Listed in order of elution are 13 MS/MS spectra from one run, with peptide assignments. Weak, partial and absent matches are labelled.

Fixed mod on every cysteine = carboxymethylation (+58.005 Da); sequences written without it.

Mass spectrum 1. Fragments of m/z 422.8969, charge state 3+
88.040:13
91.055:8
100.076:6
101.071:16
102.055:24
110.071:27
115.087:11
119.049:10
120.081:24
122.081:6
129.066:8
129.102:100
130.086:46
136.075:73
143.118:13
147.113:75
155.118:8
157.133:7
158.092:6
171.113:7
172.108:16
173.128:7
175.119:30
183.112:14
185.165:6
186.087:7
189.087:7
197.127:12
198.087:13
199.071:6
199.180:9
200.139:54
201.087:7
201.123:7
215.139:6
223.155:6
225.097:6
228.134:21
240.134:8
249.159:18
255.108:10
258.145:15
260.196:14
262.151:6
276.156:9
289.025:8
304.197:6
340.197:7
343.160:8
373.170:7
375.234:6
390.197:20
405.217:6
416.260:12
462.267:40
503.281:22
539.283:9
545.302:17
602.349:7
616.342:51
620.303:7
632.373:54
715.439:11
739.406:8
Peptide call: KYTEQIINEK at M+1 (prob. 85%); something else (prob. 15%)
Formula: C56H92N14O19 | Bonds covered: 4 of 9 | Order taken from the database: K1-I6
Peaks accounted for: 147.113 y1 | 276.156 y2 | 390.197 y3 | 503.281 y4 | 129.102 y1-18 | 130.086 y1-17 | 258.145 y2-18 | 373.170 y3-17 | 101.071 immonium Q | 102.055 immonium E | 136.075 immonium Y

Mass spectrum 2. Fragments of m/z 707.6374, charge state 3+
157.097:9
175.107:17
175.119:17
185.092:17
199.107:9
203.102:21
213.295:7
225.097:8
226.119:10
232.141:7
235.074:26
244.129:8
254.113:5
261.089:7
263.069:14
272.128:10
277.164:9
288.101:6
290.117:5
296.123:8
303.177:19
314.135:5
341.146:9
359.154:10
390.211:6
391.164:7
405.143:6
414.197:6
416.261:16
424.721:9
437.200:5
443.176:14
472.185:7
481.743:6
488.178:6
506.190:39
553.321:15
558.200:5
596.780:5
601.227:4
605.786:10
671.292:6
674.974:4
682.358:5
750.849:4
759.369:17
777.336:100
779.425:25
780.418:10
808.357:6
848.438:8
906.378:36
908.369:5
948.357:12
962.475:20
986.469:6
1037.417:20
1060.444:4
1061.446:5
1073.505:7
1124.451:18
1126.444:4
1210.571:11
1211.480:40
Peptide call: TCKDPTEDINS(ph)PEHIQR (prob. 99%)
Formula: C83H134N25O36PS | Mass error: +1.0 ppm | Bonds covered: 11 of 16 | Source protein: Gamma-aminobutyric acid type B receptor subunit 2 (GABBR2, A0A2R8M2U4) | Order taken from the database: T1-C2, P5-D8, N10-S11
Peaks accounted for: 175.119 y1 | 303.177 y2 | 416.261 y3 | 553.321 y4 | 277.164 y4(2+) | 682.358 y5 | 390.211 y6(2+) | 808.357 y13(2+) | 263.069 b2 | 391.164 b3 | 506.190 b4 | 948.357 b8 | 1061.446 b9 | 848.438 y7-98 | 424.721 y7-98(2+) | 962.475 y8-98 | 481.743 y8-98(2+) | 759.369 y13-98(2+) | 488.178 b4-18 | 235.074 a2 | 674.974 precursor-98(3+) | 296.123 internal DPT-18 | 314.135 internal DPT | 405.143 internal CKD | 443.176 internal DPTE

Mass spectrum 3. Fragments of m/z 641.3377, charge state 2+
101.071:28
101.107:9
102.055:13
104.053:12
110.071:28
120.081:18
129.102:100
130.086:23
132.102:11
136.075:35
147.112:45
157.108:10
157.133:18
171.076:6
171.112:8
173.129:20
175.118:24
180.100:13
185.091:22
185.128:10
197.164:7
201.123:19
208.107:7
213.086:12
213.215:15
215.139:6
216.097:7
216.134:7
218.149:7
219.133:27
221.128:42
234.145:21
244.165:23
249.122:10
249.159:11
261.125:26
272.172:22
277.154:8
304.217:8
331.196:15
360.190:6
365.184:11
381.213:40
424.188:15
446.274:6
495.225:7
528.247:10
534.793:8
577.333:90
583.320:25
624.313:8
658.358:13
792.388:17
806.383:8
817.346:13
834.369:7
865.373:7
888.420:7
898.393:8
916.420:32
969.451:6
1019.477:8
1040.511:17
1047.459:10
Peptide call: DPPNAKPDWLK at M+1 (prob. 99%)
Formula: C59H89N15O17 | Bonds covered: 6 of 10 | Source protein: NADH dehydrogenase [ubiquinone] 1 subunit C1, mitochondrial (NDUFC1, F7IC73) | Order taken from the database: P3-A5, P7-D8, W9-L10
Peaks accounted for: 147.112 y1 | 446.274 y3 | 658.358 y5 | 534.793 y9(2+) | 583.320 y10(2+) | 213.086 b2 | 495.225 b5 | 129.102 y1-18 | 130.086 y1-17 | 185.091 a2 | 101.107 immonium K

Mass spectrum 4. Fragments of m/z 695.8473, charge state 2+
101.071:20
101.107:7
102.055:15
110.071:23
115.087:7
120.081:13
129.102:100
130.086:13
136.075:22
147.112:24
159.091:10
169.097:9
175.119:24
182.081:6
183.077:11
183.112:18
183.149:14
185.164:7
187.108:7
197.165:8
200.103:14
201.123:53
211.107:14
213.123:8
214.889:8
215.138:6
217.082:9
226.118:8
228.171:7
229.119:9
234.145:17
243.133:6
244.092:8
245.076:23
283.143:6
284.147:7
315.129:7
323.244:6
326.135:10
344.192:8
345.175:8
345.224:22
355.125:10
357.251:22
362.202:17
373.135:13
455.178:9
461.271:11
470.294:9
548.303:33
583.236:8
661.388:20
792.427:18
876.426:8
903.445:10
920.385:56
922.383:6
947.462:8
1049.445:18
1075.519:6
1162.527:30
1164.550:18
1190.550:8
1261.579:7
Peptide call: KVIEPMACDGLR at M+1 (prob. 99%)
Formula: C58H100N16O19S2 | Bonds covered: 6 of 11 | Order taken from the database: P5-D9, G10-L11
Peaks accounted for: 175.119 y1 | 345.224 y3 | 920.385 y8 | 1049.445 y9 | 1162.527 y10 | 1261.579 y11 | 228.171 b2 | 470.294 b4 | 323.244 b3-18 | 101.107 a1 | 102.055 immonium E

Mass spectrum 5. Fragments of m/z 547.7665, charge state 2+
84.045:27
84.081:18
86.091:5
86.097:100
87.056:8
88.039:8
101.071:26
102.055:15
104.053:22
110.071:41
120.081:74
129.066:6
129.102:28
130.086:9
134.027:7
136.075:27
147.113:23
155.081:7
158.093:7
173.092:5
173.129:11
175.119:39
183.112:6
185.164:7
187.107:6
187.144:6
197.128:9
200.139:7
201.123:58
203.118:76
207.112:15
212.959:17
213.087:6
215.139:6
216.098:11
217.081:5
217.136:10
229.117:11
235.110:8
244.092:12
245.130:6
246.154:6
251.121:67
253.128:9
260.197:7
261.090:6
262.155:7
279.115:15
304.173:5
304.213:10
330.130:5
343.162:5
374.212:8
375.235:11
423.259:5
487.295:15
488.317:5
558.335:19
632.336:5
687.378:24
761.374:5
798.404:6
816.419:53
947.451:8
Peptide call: FMEEALQAR (prob. 99%)
Formula: C47H75N13O15S | Mass error: -3.8 ppm | Bonds covered: 8 of 8 | Source protein: Dynamin-like GTPase OPA1, mitochondrial (OPA1, U3DNY8) | Cleavage: one end was not made by the enzyme | Order taken from the database: none
Peaks accounted for: 175.119 y1 | 246.154 y2 | 374.212 y3 | 487.295 y4 | 558.335 y5 | 687.378 y6 | 816.419 y7 | 947.451 y8 | 279.115 b2 | 158.093 y1-17 | 798.404 y7-18 | 251.121 a2 | 261.090 internal ME | 330.130 internal EEA | 84.045 immonium E-18 | 86.097 immonium L/I | 101.071 immonium Q | 102.055 immonium E | 104.053 immonium M | 120.081 immonium F

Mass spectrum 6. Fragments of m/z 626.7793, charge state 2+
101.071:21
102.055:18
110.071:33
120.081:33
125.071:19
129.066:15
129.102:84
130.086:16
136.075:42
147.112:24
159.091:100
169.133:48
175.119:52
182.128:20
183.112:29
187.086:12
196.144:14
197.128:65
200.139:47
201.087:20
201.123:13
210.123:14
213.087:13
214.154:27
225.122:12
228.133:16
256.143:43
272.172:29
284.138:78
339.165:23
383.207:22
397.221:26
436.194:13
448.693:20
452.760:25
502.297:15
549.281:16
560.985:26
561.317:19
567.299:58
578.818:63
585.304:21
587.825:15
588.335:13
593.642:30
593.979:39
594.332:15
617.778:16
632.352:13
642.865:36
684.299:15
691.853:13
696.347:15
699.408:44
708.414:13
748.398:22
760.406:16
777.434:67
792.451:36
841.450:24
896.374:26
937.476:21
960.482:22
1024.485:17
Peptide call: QIDPDACFSAK (prob. 60%); something else (prob. 40%)
Peaks accounted for: 147.112 y1 | 684.299 y6 | 896.374 y8 | 448.693 y8(2+) | 129.102 y1-18 | 130.086 y1-17 | 200.139 y2-18 | 201.123 y2-17 | 225.122 b2-17 | 339.165 b3-18 | 101.071 a1 | 214.154 a2 | 617.778 precursor-18(2+) | 120.081 immonium F

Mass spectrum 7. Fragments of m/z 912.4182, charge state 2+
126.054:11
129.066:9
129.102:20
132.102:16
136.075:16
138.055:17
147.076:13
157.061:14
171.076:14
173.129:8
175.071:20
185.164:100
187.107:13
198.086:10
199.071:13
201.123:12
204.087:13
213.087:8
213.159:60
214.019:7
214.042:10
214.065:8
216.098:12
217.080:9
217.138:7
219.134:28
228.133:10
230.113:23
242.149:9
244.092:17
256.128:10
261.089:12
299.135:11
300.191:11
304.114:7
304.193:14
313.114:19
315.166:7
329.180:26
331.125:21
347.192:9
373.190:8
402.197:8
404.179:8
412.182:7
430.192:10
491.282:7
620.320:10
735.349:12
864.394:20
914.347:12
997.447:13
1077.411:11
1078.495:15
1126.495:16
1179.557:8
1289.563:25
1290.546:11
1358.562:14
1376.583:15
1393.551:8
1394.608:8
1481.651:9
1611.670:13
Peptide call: IVSSSDVGHDEYSTQSL (prob. 99%)
Formula: C76H118N20O32 | Mass error: -0.1 ppm | Bonds covered: 9 of 16 | Source protein: Spectrin beta chain (SPTBN1, U3CSG0) | Cleavage: one end was not made by the enzyme | Order taken from the database: I1-V2, S4-D10
Peaks accounted for: 132.102 y1 | 219.134 y2 | 347.192 y3 | 1611.670 y15 | 213.159 b2 | 300.191 b3 | 997.447 b10 | 1126.495 b11 | 1289.563 b12 | 1376.583 b13 | 201.123 y2-18 | 329.180 y3-18 | 185.164 a2 | 404.179 internal STQS | 136.075 immonium Y

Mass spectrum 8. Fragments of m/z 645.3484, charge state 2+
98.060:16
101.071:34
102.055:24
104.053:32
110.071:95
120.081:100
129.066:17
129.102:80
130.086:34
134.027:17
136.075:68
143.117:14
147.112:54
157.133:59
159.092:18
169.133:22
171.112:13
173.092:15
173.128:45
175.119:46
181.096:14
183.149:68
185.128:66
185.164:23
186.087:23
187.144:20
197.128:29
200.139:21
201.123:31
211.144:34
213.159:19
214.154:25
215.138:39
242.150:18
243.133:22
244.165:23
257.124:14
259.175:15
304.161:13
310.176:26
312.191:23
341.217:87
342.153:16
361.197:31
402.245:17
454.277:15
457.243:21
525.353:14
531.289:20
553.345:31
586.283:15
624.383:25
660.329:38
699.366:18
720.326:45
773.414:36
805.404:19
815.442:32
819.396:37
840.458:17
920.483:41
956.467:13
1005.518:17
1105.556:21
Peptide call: LAGQFLEELRN (prob. 99%)
Formula: C57H92N16O18 | Mass error: +3.6 ppm | Bonds covered: 7 of 10 | Cleavage: one end was not made by the enzyme | Order taken from the database: L1-A2, L9-N11
Peaks accounted for: 402.245 y3 | 531.289 y4 | 660.329 y5 | 773.414 y6 | 920.483 y7 | 1105.556 y9 | 185.128 b2 | 242.150 b3 | 157.133 a2 | 214.154 a3 | 257.124 internal AGQ | 101.071 immonium Q | 102.055 immonium E | 120.081 immonium F

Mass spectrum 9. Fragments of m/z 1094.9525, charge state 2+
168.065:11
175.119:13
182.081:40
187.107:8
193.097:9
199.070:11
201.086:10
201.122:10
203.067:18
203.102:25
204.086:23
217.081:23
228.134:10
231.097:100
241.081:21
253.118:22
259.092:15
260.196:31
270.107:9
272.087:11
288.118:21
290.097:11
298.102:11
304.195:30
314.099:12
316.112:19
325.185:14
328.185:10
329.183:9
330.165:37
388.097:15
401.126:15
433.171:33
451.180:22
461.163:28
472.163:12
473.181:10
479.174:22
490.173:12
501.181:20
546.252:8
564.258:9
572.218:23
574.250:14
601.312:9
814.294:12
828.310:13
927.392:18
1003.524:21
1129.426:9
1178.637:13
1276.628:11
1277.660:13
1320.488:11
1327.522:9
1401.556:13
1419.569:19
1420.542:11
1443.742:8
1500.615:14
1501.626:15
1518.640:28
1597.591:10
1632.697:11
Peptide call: EEGYILDDSHCVVSDSEAY (prob. 90%)
Formula: C92H133N21O39S | Mass error: +5.2 ppm | Bonds covered: 7 of 18 | Source protein: Bassoon presynaptic cytomatrix protein (BSN, F6T4B8) | Cleavage: one end was not made by the enzyme | Order taken from the database: I5-V12, S14-E17
Peaks accounted for: 182.081 y1 | 253.118 y2 | 259.092 b2 | 316.112 b3 | 479.174 b4 | 1419.569 b12 | 1518.640 b13 | 451.180 y4-18 | 241.081 b2-18 | 298.102 b3-18 | 461.163 b4-18 | 574.250 b5-18 | 1401.556 b12-18 | 1500.615 b13-18 | 231.097 a2 | 288.118 a3 | 272.087 internal SDS-18 | 290.097 internal SDS | 1501.626 b13-18 13C

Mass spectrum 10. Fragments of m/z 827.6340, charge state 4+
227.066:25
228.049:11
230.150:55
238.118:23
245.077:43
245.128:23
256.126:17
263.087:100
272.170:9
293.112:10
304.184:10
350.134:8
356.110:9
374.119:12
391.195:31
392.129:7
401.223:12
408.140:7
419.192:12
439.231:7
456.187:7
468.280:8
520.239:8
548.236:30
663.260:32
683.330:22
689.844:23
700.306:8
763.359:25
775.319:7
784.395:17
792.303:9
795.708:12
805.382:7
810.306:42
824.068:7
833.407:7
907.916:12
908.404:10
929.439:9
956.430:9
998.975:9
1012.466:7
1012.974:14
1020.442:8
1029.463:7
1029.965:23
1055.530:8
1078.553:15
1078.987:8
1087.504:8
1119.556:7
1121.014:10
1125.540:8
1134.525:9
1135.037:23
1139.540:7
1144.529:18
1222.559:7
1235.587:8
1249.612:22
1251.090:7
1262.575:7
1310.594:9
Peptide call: TKPFPWGDGNHTLFHN(deam)SHVNPLPTGYEDE (prob. 35%); TKPFPWGDGN(deam)HTLFHNSHVNPLPTGYEDE (prob. 35%); TKPFPWGDGNHTLFHNSHVN(deam)PLPTGYEDE (prob. 10%); something else (prob. 20%)
These differ only in where the modification sits.
Peaks accounted for (best match): 263.087 y2 | 392.129 y3 | 810.306 y7 | 1020.442 y9 | 230.150 b2 | 929.439 b8 | 1087.504 b19(2+) | 1144.529 b20(2+) | 763.359 b20(3+) | 795.708 b21(3+) | 1249.612 b22(2+) | 833.407 b22(3+) | 245.077 y2-18 | 374.119 y3-18 | 792.303 y7-18 | 1029.463 b18-17(2+) | 1078.987 b19-17(2+) | 350.134 internal GYE | 408.140 internal YED | 419.192 internal PTGY | 456.187 internal PWGD | 548.236 internal PTGYE | 663.260 internal PTGYED | 700.306 internal PFPWGD

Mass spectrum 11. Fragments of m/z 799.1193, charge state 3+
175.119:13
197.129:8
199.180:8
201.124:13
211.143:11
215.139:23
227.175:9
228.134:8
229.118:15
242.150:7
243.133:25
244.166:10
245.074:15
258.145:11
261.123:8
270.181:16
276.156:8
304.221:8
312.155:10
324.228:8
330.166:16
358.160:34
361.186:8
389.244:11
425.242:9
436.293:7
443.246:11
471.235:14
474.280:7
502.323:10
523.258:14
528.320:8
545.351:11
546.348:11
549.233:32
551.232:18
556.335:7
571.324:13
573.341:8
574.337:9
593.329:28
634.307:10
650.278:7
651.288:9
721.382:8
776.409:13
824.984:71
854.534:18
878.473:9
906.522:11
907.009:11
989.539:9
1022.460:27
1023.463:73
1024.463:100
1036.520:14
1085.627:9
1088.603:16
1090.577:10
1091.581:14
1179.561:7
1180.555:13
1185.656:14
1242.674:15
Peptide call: LN(deam)EILYPPLKQEQVQVLIEK (prob. 90%)
Formula: C111H183N25O33 | Mass error: -2.1 ppm | Bonds covered: 8 of 19 | Order taken from the database: L1-N2, P7-Q11, E12-V16, E19-K20
Peaks accounted for: 276.156 y2 | 389.244 y3 | 502.323 y4 | 1085.627 y9 | 824.984 y14(2+) | 906.522 y15(2+) | 229.118 b2 | 358.160 b3 | 258.145 y2-18 | 201.124 a2 | 330.166 a3 | 436.293 internal PPLK

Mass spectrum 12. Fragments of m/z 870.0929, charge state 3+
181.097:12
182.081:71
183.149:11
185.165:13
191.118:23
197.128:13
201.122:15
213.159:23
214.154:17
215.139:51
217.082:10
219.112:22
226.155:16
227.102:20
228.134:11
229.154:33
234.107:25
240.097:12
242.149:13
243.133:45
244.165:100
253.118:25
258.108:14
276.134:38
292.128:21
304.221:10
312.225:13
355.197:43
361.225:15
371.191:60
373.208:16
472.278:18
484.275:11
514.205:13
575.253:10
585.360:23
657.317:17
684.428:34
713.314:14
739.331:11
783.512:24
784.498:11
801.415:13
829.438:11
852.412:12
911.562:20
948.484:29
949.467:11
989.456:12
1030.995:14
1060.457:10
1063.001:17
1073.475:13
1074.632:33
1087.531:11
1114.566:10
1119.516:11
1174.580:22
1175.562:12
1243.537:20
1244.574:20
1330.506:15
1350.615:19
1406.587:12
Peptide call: LEQLFEM(ox)ADQYQYQVVLVEPK with a sodium ion in place of a proton (+21.982 Da); the site is not settled (prob. 90%)
Source protein: 2',3'-cyclic-nucleotide 3'-phosphodiesterase (CNP, A0A8I3X301)
Peaks accounted for: 244.165 y2 | 373.208 y3 | 472.278 y4 | 585.360 y5 | 684.428 y6 | 911.562 y8 | 1074.632 y9 | 989.456 y16(2+) | 1063.001 y17(2+) | 243.133 b2 | 371.191 b3 | 484.275 b4 | 1243.537 b10 | 1406.587 b11 | 226.155 y2-18 | 355.197 y3-18 | 1030.995 y17-64(2+) | 1174.580 y19-18(2+) | 215.139 a2 | 185.165 internal VL-28 | 213.159 internal VL | 214.154 internal QL-28 | 227.102 internal EP | 228.134 internal QV | 240.097 internal EQ-18 | 242.149 internal QL | 258.108 internal EQ | 292.128 internal QY

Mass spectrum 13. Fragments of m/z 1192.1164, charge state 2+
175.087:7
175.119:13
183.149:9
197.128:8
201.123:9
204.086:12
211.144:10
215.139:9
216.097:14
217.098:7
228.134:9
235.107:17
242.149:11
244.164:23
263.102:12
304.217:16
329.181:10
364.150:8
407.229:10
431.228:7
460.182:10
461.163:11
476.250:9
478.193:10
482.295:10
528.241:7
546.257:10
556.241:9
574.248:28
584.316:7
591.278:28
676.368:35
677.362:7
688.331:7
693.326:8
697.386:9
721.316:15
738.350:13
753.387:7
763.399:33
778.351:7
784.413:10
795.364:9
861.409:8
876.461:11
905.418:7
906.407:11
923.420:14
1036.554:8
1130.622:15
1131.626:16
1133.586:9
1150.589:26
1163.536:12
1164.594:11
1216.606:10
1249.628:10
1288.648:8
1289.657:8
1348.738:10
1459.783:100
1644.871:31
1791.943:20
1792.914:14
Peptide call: N(deam)FTNLFGQPLVCLLSPTAYPK at M+1 (prob. 90%)
Formula: C111H168N24O32S | Bonds covered: 13 of 20 | Order taken from the database: N1-F2, P9-L10, C12-L14, P16-A18, P20-K21
Peaks accounted for: 244.164 y2 | 407.229 y3 | 676.368 y6 | 763.399 y7 | 1150.589 y10 | 1249.628 y11 | 1459.783 y13 | 1644.871 y15 | 1791.943 y16 | 263.102 b2 | 364.150 b3 | 478.193 b4 | 591.278 b5 | 738.350 b6 | 795.364 b7 | 923.420 b8 | 460.182 b4-18 | 461.163 b4-17 | 574.248 b5-17 | 721.316 b6-17 | 778.351 b7-17 | 905.418 b8-18 | 906.407 b8-17 | 235.107 a2 | 183.149 internal PL-28 | 201.123 internal LS | 211.144 internal PL | 216.097 internal TN | 228.134 internal NL | 329.181 internal TNL | 476.250 internal FTNL

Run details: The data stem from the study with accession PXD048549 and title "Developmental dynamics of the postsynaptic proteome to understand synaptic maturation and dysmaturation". Species listed for the study: Callithrix jacchus and Mus musculus. Experimental condition: health: normal; time: adult; extract: postsynaptic density fraction. The digestion used trypsin. MS/MS on Q Exactive HF-X, fragmentation by HCD.